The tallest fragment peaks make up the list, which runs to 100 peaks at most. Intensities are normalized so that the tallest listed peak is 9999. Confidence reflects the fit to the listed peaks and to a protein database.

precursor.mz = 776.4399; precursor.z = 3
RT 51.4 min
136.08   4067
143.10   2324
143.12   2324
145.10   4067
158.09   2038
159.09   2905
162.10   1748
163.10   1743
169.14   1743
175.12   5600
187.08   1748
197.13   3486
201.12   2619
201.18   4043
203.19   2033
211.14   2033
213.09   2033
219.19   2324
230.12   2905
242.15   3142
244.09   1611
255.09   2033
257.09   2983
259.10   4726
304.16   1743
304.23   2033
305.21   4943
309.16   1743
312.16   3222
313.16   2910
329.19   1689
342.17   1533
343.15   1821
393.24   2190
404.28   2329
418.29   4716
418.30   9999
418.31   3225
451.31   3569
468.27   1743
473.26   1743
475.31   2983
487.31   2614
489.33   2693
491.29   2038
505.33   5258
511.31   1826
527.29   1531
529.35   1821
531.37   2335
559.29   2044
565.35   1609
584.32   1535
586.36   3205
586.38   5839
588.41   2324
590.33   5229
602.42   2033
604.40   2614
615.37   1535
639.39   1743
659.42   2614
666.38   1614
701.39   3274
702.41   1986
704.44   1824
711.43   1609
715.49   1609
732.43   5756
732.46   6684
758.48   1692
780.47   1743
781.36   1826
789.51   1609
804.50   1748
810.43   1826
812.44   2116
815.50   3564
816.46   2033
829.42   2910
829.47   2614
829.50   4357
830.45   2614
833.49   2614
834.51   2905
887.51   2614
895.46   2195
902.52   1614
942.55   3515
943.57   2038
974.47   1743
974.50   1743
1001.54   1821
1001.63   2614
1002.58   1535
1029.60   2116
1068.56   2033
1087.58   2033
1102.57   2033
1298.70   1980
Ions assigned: [(175.12, "y1"), (529.35, "y4"), (586.36, "y5"), (701.39, "y6"), (942.55, "y8"), (1298.70, "y11"), (418.30, "b1"), (505.33, "b2"), (604.40, "b3"), (732.46, "b4"), (833.49, "b5"), (158.09, "y1-NH3"), (812.44, "y7-NH3"), (487.31, "b2-H2O"), (586.38, "b3-H2O"), (815.50, "b5-H2O"), (816.46, "b5-NH3"), (312.16, "int. PVD"), (329.19, "int. VQT"), (666.38, "int. PVDQLL")]
First choice: (+304.21)-ISVQTPVDQLLQDGLQLR (prob. 0.99)
Modifications: an iTRAQ 8-plex tag on the N-terminus; Monoisotopic mass: 2326.3163 Da; Share of listed intensity explained: 27%; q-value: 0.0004; From protein: SET binding factor 1 (SBF1, A0ABI7YBL5); Location: 974-991; Organism: Felis catus; Stretches of unproven order: P6-V7, D8-L10, L11-Q12, L15-L17

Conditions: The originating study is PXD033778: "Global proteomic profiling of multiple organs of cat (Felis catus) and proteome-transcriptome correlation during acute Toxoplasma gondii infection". The material is from Felis catus. Cleaved with trypsin. The data come from TripleTOF 5600.